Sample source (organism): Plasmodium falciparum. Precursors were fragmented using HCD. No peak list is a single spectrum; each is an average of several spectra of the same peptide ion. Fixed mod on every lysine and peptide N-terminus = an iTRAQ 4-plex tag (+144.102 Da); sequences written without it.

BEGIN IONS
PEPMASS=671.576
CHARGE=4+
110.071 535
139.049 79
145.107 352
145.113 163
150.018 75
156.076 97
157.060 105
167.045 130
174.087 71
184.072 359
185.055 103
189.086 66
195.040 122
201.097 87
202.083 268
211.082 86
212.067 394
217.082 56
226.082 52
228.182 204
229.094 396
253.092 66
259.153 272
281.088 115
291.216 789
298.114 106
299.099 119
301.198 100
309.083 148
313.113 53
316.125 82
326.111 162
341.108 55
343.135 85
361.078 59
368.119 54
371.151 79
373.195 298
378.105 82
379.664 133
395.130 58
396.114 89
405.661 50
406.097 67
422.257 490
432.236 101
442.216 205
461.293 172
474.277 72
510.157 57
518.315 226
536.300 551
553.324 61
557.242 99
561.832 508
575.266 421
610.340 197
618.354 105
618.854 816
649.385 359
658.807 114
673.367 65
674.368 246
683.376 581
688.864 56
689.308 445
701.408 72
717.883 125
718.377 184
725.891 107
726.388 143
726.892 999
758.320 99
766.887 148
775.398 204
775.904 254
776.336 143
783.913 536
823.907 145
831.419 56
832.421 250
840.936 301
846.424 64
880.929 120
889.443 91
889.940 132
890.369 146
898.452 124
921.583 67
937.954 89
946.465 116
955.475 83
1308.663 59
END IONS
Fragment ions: [(291.216, "y1 +K"), (422.257, "y2 +M"), (536.300, "y3 +N"), (649.385, "y4 +L"), (921.583, "y5 +K"), (461.293, "y5++"), (518.315, "y6++ +N"), (561.832, "y7++ +S"), (618.854, "y8++ +N"), (683.376, "y9++ +E"), (726.892, "y10++ +S"), (783.913, "y11++ +N"), (840.936, "y12++ +N"), (259.153, "b1 +N"), (373.195, "b2 +N"), (553.324, "y7-NH3++"), (610.340, "y8-NH3++"), (674.368, "y9-H2O++"), (717.883, "y10-H2O++"), (718.377, "y10-NH3++"), (775.398, "y11-NH3++"), (832.421, "y12-NH3++"), (889.443, "y13-NH3++"), (946.465, "y14-NH3++"), (442.216, "b3-H2O"), (557.242, "b4-NH3"), (758.320, "b6-NH3"), (432.236, "a3"), (174.087, "NS-CO internal"), (184.072, "NS-H2O internal"), (189.086, "SE-CO internal"), (201.097, "NN-CO internal"), (202.083, "NS internal"), (217.082, "SE internal"), (229.094, "NN internal"), (298.114, "NSN-H2O internal"), (316.125, "NSN internal"), (343.135, "NNN internal"), (474.277, "SNK internal"), (145.107, "intact tag"), (775.904, "y11-NH3++ isotope"), (889.940, "y13-NH3++ isotope")]
Best hit: NNSNNSNNNNSENSNKLNMK (secure, 99%)
Monoisotopic mass: 2682.2741 Da
Matched intensity: 64%
Cleavages seen: 14 of 19
Residues whose order the peaks leave open: S3-N8